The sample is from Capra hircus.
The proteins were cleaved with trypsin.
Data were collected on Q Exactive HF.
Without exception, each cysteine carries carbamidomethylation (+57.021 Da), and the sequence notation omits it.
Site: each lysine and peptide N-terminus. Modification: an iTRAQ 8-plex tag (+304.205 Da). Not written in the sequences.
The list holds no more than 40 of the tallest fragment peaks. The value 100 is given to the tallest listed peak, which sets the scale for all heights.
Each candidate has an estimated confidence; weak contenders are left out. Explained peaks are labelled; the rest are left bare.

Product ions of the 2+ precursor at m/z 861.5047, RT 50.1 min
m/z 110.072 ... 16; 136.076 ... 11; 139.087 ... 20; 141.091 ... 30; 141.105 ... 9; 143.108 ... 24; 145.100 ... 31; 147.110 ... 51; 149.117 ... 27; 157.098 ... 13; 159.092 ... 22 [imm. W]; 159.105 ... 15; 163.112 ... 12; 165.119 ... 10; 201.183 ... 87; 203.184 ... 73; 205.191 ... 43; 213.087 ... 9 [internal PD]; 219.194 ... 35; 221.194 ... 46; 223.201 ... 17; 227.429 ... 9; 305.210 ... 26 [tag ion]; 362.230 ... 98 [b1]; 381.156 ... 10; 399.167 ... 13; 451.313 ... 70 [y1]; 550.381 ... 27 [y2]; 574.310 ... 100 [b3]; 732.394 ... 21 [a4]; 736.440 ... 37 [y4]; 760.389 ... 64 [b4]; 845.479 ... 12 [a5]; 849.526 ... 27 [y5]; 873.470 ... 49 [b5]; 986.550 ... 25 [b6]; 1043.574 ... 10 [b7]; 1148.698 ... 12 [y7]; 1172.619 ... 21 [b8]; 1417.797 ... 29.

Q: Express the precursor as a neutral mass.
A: M = (m/z − 1.00728) × 2 = 1720.995 Da.

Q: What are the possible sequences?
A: GPDWILGEVK (99%)

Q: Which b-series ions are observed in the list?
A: b1, b3, b4, b5, b6, b7 and b8.

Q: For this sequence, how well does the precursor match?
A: The calculated m/z comes out at 861.5059, for an error of -1.4 ppm.

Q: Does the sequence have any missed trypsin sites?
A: There are none.

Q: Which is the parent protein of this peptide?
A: NADH dehydrogenase [ubiquinone] flavoprotein 1, mitochondrial (NDUFV1, A0A8C2RPN0), residues 72 to 81.